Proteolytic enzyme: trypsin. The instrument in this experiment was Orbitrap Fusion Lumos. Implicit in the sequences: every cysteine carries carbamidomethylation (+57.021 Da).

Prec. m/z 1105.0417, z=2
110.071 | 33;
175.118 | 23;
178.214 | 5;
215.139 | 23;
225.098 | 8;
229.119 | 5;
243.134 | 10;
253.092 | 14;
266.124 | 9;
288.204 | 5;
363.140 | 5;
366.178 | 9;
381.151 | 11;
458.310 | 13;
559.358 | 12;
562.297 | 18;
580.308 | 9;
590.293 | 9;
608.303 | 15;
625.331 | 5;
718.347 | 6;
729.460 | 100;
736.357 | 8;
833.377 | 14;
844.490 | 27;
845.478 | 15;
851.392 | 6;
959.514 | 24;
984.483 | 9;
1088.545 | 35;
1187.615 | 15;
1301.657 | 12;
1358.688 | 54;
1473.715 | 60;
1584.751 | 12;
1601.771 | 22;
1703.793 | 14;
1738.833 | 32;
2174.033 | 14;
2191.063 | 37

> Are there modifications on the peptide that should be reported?
The answer is no.

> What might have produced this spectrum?
EILDHQDGNVEDDGLTGLLR (very strong, 99%)

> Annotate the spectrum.
110.071  Imm-H
175.118  y1
215.139  a2
225.098  int. DH-CO
229.119  int. LD
243.134  b2
253.092  int. DH
266.124  int. HQ
288.204  y2
366.178  int. LDH
381.151  int. DHQ
458.310  y4
559.358  y5
580.308  a5
590.293  b5-H2O
608.303  b5
718.347  b6-H2O
729.460  y7
736.357  b6
833.377  b7-H2O
844.490  y8
851.392  b7
959.514  y9
1088.545  y10
1187.615  y11
1301.657  y12
1358.688  y13
1473.715  y14
1584.751  y15-NH3
1601.771  y15
1738.833  y16